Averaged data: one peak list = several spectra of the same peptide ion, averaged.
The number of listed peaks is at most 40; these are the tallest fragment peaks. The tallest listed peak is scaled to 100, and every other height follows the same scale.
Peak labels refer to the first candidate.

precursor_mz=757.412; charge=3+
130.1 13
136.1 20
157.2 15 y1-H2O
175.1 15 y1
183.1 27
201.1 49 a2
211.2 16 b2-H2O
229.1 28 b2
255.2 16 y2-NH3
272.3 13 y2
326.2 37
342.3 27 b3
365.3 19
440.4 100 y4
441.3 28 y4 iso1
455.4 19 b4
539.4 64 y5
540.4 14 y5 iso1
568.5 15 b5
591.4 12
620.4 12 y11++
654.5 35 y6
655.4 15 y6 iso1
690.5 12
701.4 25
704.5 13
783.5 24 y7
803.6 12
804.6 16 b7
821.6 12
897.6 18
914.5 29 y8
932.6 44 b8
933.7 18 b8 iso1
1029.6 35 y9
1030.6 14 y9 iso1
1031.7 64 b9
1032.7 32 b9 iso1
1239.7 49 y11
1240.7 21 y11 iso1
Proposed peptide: DILLLVHQVPLDMEDVPAPR
Conf.: 0.99
Other candidates: nothing close
Mods: none
Theoretical neutral mass: 2269.2140 Da
Backbone bonds with an ion: 15 of 19
Stretches of unproven order: D1-I2, V6-H7, P10-L11, P17-A18

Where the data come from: The sample analysed here came from Zea mays. The peptide ions were fragmented by HCD. The fragment scans are low resolution (about ±0.5 m/z).